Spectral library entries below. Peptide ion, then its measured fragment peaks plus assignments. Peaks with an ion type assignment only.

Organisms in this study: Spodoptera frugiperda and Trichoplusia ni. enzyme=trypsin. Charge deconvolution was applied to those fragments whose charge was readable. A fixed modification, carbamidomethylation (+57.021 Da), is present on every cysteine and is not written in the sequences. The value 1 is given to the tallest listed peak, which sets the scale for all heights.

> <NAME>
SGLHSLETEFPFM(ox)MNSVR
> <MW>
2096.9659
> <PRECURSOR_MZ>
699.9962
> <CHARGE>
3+
m/z (Th);I;assignment
120.081;1.000;imm F
933.459;0.697;y8-CH4SO
997.457;0.528;y8
836.407;0.305;y7-CH4SO
689.340;0.277;y6-CH4SO
217.133;0.242;FP-CO internal
936.444;0.227;b9-H2O
954.448;0.218;b9
606.302;0.216;y5
110.072;0.212;imm H
807.397;0.208;b8-H2O
753.336;0.194;y6
175.119;0.191;y1
900.406;0.180;y7
724.363;0.167;b7
395.204;0.139;b4
482.236;0.130;b5
825.409;0.128;b8
245.128;0.118;FP internal
577.310;0.101;b6-H2O
595.320;0.093;b6
475.264;0.089;y4
1101.522;0.075;b10
392.163;0.068;PFM(ox) internal
367.209;0.064;a4
464.228;0.052;b5-H2O
Confidence: 90%
Alternatives: SGLHSLETEFPFMM(ox)NSVR (confidence 5%)

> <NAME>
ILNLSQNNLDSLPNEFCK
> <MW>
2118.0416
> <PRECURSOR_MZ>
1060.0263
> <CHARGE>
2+
m/z (Th);I;assignment
794.348;1.000;y6
341.218;0.440;b3
307.143;0.246;y2
227.175;0.237;b2
228.134;0.206;LN internal
199.180;0.200;a2
454.211;0.188;y3
341.148;0.148;PNE internal
994.465;0.148;y8
488.215;0.146;PNEF internal
200.139;0.141;LN-CO internal
1109.490;0.131;y9
129.102;0.130;y1-H2O
147.113;0.108;y1
907.433;0.096;y7
777.325;0.093;y6-NH3
583.255;0.087;y4
120.081;0.081;imm F
244.092;0.080;NE internal
212.103;0.079;PN internal
1222.578;0.066;y10
130.086;0.063;y1-NH3
697.296;0.055;y5
648.242;0.055;PNEFC internal
1450.667;0.053;y12
Confidence: 99%

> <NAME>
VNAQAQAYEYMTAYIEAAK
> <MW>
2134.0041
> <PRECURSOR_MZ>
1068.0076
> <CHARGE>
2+
m/z (Th);I;assignment
214.118;1.000;b2
285.155;0.753;b3
200.103;0.696;AQ internal
418.230;0.416;y4
314.144;0.368;NAQ internal
271.140;0.336;AQA internal
694.377;0.328;y6
289.187;0.323;y3
385.179;0.301;NAQA internal
531.315;0.290;y5
1452.670;0.266;y12
136.076;0.265;imm Y
1160.564;0.254;y10
866.462;0.234;y8
1523.702;0.230;y13
997.502;0.228;y9
1289.606;0.223;y11
467.228;0.217;b5-NH3
484.251;0.216;b5
396.191;0.204;b4-NH3
147.113;0.202;y1
765.415;0.198;y7
186.087;0.190;NA internal
218.150;0.183;y2
413.217;0.181;b4
293.112;0.170;YE internal
129.102;0.167;y1-H2O
364.147;0.143;AYE internal
197.092;0.139;b2-NH3
328.161;0.138;QAQ internal
336.151;0.135;TAY internal
Confidence: 99%